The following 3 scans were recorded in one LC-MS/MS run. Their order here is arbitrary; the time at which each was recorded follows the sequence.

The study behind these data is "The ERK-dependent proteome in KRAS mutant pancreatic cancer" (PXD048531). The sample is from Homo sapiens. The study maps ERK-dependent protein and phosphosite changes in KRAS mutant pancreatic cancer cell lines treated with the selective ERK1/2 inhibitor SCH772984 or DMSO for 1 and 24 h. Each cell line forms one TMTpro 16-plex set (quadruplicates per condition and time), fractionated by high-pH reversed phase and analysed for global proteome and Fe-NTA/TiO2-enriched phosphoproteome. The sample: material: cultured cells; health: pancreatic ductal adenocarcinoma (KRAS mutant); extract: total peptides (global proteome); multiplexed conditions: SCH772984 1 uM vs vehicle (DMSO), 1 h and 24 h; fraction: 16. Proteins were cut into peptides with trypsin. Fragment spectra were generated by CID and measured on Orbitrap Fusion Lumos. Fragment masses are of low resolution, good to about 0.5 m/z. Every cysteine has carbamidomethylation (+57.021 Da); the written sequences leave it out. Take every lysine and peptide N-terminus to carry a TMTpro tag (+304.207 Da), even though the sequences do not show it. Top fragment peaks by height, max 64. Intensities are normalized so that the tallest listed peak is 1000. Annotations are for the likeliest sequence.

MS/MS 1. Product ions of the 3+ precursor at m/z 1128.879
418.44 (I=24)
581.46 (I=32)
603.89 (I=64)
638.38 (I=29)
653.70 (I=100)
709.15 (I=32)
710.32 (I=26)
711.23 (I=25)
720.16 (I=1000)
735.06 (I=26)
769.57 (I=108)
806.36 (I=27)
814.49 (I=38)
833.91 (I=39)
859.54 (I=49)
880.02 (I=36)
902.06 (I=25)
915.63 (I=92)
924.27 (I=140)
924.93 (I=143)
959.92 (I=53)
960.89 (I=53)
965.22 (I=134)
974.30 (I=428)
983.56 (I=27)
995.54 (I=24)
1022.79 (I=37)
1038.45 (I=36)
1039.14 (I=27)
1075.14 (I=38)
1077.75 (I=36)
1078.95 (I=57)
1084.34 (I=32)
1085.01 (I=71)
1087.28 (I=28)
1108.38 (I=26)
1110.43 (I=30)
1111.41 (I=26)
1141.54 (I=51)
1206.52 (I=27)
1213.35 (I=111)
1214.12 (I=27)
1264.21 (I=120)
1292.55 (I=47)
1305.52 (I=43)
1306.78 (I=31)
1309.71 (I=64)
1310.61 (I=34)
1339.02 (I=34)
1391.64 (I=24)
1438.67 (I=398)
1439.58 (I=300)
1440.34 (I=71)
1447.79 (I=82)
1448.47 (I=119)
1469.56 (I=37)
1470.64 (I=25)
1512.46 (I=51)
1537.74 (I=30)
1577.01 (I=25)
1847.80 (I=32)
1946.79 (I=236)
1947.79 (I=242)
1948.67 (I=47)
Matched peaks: y8 = 859.54 | y14 = 1438.67 | y14++ = 720.16 | y15 +V = 1537.74 | y15++ = 769.57 | y20++ = 1038.45 | b1 +L = 418.44 | b2 +Y = 581.46 | b6 = 983.56 | b7 +T = 1084.34 | b8 +G = 1141.54 | b10 +PA = 1309.71 | b11 +C = 1469.56 | b15 = 1847.80 | b15++ = 924.27 | b16 +V = 1946.79 | b16++ = 974.30 | b21++ = 1213.35 | b26++ = 1447.79 | b27++ +E = 1512.46 | b28++ +E = 1577.01 | y11-H2O = 1110.43 | b5-NH3 = 806.36 | b15-H2O++ = 915.63 | b16-H2O++ = 965.22 | y11-H2O iso1 = 1111.41 | b10 iso1 = 1310.61 | y14 iso1 = 1439.58 | b11 iso1 = 1470.64 | b16 iso1 = 1947.79
Best match: LYQGGCTGPACGTGYVPGRPATGPTIEEVD 99%
Retention time: 84.3 min

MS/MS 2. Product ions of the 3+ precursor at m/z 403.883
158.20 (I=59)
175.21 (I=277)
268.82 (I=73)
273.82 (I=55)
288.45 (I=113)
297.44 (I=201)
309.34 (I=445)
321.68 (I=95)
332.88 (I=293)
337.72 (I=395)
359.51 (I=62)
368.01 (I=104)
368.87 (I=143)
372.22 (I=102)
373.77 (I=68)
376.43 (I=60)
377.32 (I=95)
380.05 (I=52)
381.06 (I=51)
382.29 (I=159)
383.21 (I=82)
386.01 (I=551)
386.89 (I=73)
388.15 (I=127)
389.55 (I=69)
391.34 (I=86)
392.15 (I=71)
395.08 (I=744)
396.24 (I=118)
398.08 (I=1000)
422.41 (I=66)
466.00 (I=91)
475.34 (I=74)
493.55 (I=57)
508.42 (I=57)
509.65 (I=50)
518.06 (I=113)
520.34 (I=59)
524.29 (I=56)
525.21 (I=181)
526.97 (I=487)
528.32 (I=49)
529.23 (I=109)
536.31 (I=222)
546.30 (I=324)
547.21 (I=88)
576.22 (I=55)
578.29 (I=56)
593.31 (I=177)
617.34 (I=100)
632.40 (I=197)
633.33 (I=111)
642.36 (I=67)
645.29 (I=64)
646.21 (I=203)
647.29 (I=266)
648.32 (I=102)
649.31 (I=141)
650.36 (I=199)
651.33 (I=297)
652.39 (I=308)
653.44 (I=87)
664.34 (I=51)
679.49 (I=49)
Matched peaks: y1 +R = 175.21 | y3 +SC = 422.41 | y4 +N = 536.31 | y4++ = 268.82 | y5 +G = 593.31 | y5++ = 297.44 | y6 +A = 664.34 | y6++ = 332.88 | b1 +A = 376.43 | b2 +V = 475.34 | b3 +A = 546.30 | b4 +A = 617.34 | b4++ = 309.34 | b5++ +G = 337.72 | b6++ +N = 395.08 | b6-H2O++ = 386.01 | precursor-H2O+++ = 398.08 | b3 iso1 = 547.21
Best match: AVAAGNSCR 99%
Retention time: 12.1 min

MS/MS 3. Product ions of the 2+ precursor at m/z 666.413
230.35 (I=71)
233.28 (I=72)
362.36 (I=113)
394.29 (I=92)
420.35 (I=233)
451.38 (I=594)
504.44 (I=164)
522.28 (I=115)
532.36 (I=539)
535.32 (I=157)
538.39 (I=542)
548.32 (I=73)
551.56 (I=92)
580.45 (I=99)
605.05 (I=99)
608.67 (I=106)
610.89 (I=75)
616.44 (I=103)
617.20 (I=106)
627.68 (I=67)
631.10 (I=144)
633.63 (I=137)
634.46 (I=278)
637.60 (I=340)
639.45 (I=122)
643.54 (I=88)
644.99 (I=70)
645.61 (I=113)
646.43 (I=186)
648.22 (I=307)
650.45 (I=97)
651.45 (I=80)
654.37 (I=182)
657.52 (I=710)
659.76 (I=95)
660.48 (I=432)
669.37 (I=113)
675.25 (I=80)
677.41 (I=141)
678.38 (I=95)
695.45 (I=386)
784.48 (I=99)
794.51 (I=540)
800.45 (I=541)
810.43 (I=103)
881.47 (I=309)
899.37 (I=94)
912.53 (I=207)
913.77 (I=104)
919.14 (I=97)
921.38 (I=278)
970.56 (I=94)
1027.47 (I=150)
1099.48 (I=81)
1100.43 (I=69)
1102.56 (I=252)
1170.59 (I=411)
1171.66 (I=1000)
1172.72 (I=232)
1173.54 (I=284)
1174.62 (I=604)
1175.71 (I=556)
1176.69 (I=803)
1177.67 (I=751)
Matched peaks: y1 +K = 451.38 | y2 +S = 538.39 | y3 +V = 637.60 | y4 +Y = 800.45 | y6 +GI = 970.56 | b1 +G = 362.36 | b3 +GI = 532.36 | b4 +Y = 695.45 | b5 +V = 794.51 | b6 +S = 881.47 | b4-H2O = 677.41 | a3 = 504.44 | precursor-H2O++ = 657.52
Best match: GGIYVSK 99%
Retention time: 50.0 min